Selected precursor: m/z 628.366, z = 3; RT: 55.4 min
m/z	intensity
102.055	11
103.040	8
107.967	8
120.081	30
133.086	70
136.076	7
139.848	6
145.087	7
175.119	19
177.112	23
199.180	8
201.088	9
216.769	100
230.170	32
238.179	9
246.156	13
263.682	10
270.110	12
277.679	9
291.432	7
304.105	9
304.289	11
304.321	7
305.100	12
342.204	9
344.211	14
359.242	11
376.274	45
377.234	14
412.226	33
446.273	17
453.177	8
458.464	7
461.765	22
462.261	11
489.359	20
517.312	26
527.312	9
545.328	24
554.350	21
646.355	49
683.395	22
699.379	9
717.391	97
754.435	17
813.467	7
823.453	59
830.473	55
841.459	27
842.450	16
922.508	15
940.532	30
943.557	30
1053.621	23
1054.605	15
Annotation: 175.12 = y1 +R, 246.16 = y2 +A, 359.24 = y3 +L, 446.27 = y4 +S, 517.31 = y5 +A, 646.36 = y6 +E, 717.39 = y7 +A, 830.47 = y8 +L, 943.56 = y9 +L, 344.21 = b1 +(+229.16)-N, 554.35 = b3 +PI, 683.40 = b4 +E, 754.44 = b5 +A, 841.46 = b6 +S, 940.53 = b7 +V, 1053.62 = b8 +L, 699.38 = y7-H2O, 823.45 = b6-H2O, 813.47 = a6, 201.09 = internal EA, 102.06 = Imm-E, 230.17 = intact tag
Suggested sequence: (+229.16)-NPIEASVLLAEASLAR (99%)
Mods: a TMT 6/10/11-plex tag on the N-terminus
Intensity explained: 50%
Backbone bonds with an ion: 14 of 15
Order not shown by the fragments: P2-I3

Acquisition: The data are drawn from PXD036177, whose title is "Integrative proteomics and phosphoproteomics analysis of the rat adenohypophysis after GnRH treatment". Material from Rattus norvegicus was analysed. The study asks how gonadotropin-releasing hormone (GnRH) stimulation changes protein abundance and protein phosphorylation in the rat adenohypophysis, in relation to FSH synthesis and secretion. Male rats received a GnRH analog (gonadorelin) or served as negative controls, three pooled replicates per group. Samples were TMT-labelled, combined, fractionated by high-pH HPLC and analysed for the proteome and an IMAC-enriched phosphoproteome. Recorded for this sample: material: adenohypophysis; multiplexed conditions: negative control and GnRH (gonadorelin) treated. Protein cleavage by trypsin. The instrument in this experiment was Q Exactive HF; ions were fragmented by HCD.